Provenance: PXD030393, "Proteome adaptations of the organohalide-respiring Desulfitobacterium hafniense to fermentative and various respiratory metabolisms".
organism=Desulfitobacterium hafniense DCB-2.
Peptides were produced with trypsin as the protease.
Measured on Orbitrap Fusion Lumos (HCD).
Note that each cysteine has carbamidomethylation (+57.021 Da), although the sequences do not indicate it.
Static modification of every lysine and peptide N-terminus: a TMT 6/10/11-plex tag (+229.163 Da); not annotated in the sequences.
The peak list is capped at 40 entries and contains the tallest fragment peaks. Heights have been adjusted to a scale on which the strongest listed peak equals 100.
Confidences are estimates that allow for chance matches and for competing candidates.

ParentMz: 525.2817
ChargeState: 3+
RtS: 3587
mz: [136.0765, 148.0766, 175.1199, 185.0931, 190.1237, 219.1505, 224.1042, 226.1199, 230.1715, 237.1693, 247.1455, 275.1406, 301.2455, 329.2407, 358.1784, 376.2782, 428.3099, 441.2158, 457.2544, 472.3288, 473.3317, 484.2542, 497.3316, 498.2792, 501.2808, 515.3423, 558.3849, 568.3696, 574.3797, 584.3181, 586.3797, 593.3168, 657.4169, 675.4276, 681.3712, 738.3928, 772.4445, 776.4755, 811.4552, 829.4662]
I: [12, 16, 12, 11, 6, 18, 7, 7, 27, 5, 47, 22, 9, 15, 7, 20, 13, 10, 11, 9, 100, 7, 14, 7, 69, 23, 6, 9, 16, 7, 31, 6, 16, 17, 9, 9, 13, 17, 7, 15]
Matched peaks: {"y1 +R": 175.1199, "y4 +PQT": 501.2808, "b1 +V": 329.2407, "b2 +V": 428.3099, "b3 +S": 515.3423, "b4 +A": 586.3797, "b5 +A": 657.4169, "b6 +D": 772.4445, "b7 +G": 829.4662, "y4-NH3": 484.2542, "y5-CH4SO": 584.3181, "y6-CH4SO": 681.3712, "y7-CH4SO": 738.3928, "b3-H2O": 497.3316, "b4-H2O": 568.3696, "b7-H2O": 811.4552, "a1": 301.2455, "a4": 558.3849, "whole tag": 230.1715}
Peptide candidates:
1. VVSAADGPM[Oxidation]PQTR | 90%
2. VVSAADGP[Oxidation]MPQTR | 10%
PTMs: oxidation on M9
Theoretical neutral mass: 1572.8133 Da
Precursor error: +6.3 ppm
Matched intensity: 46%
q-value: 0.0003
From protein: Elongation factor Tu (tuf, B8G1W4)
Location: 105-117
Neutral mass: 1572.823 Da
Stretches of unproven order: P8-M9, P10-T12